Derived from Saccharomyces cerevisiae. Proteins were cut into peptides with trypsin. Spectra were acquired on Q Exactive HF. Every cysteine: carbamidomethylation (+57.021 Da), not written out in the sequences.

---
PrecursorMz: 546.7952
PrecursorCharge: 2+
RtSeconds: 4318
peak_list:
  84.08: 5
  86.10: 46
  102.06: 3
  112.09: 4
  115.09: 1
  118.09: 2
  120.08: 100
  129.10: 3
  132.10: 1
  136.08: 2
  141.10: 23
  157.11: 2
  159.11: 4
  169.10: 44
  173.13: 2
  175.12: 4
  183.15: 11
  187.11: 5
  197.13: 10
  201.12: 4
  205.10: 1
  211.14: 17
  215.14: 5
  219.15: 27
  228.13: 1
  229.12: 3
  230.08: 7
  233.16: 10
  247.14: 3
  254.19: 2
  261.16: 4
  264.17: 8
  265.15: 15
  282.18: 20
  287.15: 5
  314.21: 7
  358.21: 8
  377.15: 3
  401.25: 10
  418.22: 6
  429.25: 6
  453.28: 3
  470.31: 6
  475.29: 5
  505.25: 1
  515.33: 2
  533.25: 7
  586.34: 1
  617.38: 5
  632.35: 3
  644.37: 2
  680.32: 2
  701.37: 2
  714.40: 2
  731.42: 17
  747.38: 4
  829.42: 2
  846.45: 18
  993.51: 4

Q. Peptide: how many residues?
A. The peptide has 9 residues.

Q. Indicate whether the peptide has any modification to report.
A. None.

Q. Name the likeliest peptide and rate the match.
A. VFDNFRPVV (prob. 99%)

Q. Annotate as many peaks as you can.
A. 112.09 [immonium R-NH3] | 118.09 [y1+] | 120.08 [immonium F] | 219.15 [a2+] | 247.14 [b2+] | 314.21 [y3+] | 377.15 [int. FDN] | 418.22 [int. NFR] | 453.28 [y4-NH3+] | 470.31 [y4+] | 533.25 [int. DNFR] | 617.38 [y5+] | 714.40 [y6-NH3+] | 731.42 [y6+] | 829.42 [y7-NH3+] | 846.45 [y7+] | 993.51 [y8+]

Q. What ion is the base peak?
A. The signal at m/z 120.08 corresponds to immonium F, namely the immonium ion of phenylalanine.

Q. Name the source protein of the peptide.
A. Importin subunit beta-4 (KAP123, P40069), residues 860 to 868.

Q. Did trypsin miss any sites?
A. None were missed.

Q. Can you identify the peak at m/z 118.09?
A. At m/z 118.09: y1+, corresponding to the last residue (V), charge 1+.